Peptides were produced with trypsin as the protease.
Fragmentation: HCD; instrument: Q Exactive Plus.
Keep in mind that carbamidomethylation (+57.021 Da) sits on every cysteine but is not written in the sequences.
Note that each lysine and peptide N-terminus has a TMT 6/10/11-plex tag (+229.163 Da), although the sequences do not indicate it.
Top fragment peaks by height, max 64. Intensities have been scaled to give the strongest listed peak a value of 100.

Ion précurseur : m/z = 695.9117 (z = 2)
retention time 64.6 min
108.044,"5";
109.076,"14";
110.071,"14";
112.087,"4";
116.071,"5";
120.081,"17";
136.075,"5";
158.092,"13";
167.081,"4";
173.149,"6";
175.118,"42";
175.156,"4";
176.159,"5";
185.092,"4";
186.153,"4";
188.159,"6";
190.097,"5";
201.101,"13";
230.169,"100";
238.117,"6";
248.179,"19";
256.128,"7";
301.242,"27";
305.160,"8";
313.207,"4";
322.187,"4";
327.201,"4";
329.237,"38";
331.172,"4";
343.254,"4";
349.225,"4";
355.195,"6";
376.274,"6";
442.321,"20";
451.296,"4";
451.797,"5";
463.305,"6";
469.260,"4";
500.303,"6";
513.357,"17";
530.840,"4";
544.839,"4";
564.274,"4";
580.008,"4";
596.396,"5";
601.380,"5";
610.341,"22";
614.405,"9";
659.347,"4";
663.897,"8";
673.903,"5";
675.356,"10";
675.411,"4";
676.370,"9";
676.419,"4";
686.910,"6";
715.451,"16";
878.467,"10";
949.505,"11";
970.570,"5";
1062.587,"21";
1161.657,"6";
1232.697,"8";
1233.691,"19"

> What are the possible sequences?
VLATTPSAVFR (99%)

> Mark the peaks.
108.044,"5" [?];
109.076,"14" [?];
110.071,"14" [?];
112.087,"4" [imm. R-NH3];
116.071,"5" [?];
120.081,"17" [imm. F];
136.075,"5" [?];
158.092,"13" [y1-NH3];
167.081,"4" [internal PS-H2O];
173.149,"6" [?];
175.118,"42" [y1];
175.156,"4" [?];
176.159,"5" [?];
185.092,"4" [internal PS];
186.153,"4" [?];
188.159,"6" [?];
190.097,"5" [?];
201.101,"13" [?];
230.169,"100" [intact tag];
238.117,"6" [internal PSA-H2O];
248.179,"19" [?];
256.128,"7" [internal PSA];
301.242,"27" [a1];
305.160,"8" [y2-NH3];
313.207,"4" [?];
322.187,"4" [y2];
327.201,"4" [?];
329.237,"38" [b1];
331.172,"4" [?];
343.254,"4" [?];
349.225,"4" [?];
355.195,"6" [internal PSAV];
376.274,"6" [?];
442.321,"20" [b2];
451.296,"4" [?];
451.797,"5" [?];
463.305,"6" [?];
469.260,"4" [?];
500.303,"6" [?];
513.357,"17" [b3];
530.840,"4" [?];
544.839,"4" [?];
564.274,"4" [?];
580.008,"4" [?];
596.396,"5" [b4-H2O];
601.380,"5" [?];
610.341,"22" [?];
614.405,"9" [b4];
659.347,"4" [y6-NH3];
663.897,"8" [?];
673.903,"5" [?];
675.356,"10" [?];
675.411,"4" [?];
676.370,"9" [y6];
676.419,"4" [?];
686.910,"6" [prec-H2O 2+];
715.451,"16" [b5];
878.467,"10" [y8];
949.505,"11" [y9];
970.570,"5" [b8];
1062.587,"21" [y10];
1161.657,"6" [?];
1232.697,"8" [?];
1233.691,"19" [?]

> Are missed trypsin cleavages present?
Missed sites: 0.

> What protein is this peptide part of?
Aladin (Aaas, P58742), residues 302 to 312.

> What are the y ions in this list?
y1, y2, y6, y8, y9 and y10.